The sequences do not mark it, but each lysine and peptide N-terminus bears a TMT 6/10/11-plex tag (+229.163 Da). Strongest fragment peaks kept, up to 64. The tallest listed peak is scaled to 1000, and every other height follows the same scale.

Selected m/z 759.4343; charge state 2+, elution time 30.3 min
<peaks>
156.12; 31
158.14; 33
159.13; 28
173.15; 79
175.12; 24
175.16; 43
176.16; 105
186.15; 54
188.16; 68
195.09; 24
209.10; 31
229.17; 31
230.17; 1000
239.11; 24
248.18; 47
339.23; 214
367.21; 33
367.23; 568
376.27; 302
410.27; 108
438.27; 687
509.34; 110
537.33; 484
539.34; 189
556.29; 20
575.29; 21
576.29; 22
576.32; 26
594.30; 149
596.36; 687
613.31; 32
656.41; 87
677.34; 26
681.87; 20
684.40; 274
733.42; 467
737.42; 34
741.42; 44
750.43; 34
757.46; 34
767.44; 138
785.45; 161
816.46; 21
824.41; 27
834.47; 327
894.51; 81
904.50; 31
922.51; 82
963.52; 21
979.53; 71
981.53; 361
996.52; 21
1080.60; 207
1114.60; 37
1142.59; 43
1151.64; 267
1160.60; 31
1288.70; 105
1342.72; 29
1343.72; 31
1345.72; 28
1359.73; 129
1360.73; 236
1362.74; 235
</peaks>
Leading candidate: HAVFTHGYK [0.99]
Molecular formula: C66[13C]8H110N16[15N]2O16
Precursor error: -1.0 ppm
Intensity explained: 80%
Bond coverage: 8 of 8
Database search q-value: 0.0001
Order taken from the database: none
Fragment assignments: 376.27 = y1+ +K | 539.34 = y2+ +Y | 596.36 = y3+ +G | 733.42 = y4+ +H | 367.21 = y4++ | 834.47 = y5+ +T | 981.53 = y6+ +F | 1080.60 = y7+ +V | 1151.64 = y8+ +A | 576.32 = y8++ | 367.23 = b1+ +H | 438.27 = b2+ +A | 537.33 = b3+ +V | 684.40 = b4+ +F | 785.45 = b5+ +T | 922.51 = b6+ +H | 979.53 = b7+ +G | 1142.59 = b8+ +Y | 816.46 = y5-H2O+ | 963.52 = y6-H2O+ | 767.44 = b5-H2O+ | 904.50 = b6-H2O+ | 339.23 = a1+ | 410.27 = a2+ | 509.34 = a3+ | 656.41 = a4+ | 757.46 = a5+ | 894.51 = a6+ | 1114.60 = a8+ | 750.43 = p-H2O++ | 195.09 = int HG | 239.11 = int TH | 230.17 = cleaved tag

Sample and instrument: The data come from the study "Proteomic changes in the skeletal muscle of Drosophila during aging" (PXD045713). This sample is of Drosophila melanogaster origin. Conditions of this sample: run type: fraction series; strain: w1118; material: thorax (skeletal muscle), male; mixed conditions: age 1 week and 8 weeks; fraction: 6. Digestion was done with trypsin. Mass spectrometer: Orbitrap Fusion. Fragmentation method: HCD.